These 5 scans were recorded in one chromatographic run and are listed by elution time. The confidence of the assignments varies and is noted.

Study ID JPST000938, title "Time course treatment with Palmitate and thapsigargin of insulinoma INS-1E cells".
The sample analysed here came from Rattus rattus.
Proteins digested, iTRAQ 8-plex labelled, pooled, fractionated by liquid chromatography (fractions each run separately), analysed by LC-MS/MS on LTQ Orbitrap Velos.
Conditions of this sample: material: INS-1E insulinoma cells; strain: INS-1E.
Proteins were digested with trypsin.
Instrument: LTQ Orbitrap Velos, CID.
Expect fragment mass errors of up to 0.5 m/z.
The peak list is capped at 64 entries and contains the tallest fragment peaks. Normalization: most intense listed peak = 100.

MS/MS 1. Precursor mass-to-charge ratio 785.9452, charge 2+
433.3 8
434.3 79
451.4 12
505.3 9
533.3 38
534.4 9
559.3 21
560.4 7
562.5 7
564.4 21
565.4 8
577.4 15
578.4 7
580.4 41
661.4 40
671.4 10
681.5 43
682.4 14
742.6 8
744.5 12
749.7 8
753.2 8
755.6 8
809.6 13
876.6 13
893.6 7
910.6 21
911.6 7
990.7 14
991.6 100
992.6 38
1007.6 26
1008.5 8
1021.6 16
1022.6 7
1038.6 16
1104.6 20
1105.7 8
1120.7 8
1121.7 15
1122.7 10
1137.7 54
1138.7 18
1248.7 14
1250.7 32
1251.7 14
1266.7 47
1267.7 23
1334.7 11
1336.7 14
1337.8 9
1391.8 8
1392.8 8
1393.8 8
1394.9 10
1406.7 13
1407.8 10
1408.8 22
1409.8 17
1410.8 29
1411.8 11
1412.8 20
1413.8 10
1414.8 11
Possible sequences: unknown

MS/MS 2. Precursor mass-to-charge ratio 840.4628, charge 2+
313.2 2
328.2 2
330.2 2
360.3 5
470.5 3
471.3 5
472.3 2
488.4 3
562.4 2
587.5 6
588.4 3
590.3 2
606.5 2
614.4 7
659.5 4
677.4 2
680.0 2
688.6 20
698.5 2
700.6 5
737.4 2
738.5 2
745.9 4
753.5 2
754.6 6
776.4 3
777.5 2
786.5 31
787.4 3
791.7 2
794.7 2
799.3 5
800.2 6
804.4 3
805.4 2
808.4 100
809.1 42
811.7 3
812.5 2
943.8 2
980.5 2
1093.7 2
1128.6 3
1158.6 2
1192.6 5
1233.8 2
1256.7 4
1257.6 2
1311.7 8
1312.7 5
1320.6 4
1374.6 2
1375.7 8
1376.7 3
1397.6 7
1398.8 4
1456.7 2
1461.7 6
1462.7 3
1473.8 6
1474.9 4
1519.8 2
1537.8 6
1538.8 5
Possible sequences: unidentified

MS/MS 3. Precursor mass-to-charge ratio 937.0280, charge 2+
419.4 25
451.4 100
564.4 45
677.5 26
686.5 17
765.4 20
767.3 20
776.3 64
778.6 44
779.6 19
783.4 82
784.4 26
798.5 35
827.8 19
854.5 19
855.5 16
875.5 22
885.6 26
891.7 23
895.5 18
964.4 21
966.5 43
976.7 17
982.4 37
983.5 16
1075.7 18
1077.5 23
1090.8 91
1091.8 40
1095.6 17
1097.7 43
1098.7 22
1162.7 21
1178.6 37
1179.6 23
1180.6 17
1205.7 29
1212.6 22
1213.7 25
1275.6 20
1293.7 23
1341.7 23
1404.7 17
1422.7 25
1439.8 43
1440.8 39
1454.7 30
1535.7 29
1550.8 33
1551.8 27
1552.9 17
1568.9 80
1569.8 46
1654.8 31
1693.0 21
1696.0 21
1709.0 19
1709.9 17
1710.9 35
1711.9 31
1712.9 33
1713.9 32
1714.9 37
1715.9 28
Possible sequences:
- [Acetyl]-MFLIYSVTTPARK[iTRAQ8plex], very weak, 20%
- [iTRAQ8plex]-SRIDEWSLMK[iTRAQ8plex], very weak, 5%
Different peptides fit this precursor.
Fragment annotation (first sequence): 451.4 y_1, 1439.8 y_10, 1422.7 b_12, 1404.7 b_12-H2O, 1440.8 y_10 M+1

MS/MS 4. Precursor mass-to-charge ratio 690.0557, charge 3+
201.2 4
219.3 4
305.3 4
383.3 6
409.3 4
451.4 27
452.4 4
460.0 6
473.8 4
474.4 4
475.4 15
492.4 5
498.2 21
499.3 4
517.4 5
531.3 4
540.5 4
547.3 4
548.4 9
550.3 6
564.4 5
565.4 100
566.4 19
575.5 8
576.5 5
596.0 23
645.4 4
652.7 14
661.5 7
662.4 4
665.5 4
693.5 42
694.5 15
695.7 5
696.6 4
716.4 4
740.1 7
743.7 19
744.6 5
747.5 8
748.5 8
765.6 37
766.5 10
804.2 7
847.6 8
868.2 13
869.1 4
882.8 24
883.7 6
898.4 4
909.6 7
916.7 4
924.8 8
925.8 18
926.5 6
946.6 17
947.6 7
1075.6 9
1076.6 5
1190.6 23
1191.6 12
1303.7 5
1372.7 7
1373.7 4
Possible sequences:
- [iTRAQ8plex]-FLLSHENLNMNK[iTRAQ8plex], weak, 60%
Fragment annotation: 451.4 y_1, 1303.7 y_8, 652.7 y_8++, 765.6 b_4, 747.5 b_4-H2O, 748.5 b_4-NH3, 548.4 y_2-NH3 or b_2-NH3, 565.4 y_2 or b_2, 743.7 b_10-H2O++ or y_10-H2O++, 766.5 b_4 M+1

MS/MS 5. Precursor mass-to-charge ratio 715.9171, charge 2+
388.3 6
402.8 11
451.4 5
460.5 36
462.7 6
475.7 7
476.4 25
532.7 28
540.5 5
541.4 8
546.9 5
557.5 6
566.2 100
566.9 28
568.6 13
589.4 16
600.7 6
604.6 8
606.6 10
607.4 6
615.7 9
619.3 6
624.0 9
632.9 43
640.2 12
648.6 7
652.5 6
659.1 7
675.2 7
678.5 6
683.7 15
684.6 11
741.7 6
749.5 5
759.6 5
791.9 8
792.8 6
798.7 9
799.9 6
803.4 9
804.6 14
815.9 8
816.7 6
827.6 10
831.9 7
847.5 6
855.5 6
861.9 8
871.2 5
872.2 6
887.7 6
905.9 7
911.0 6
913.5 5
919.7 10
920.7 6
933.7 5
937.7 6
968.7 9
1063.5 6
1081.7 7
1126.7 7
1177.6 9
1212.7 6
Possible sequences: no confident match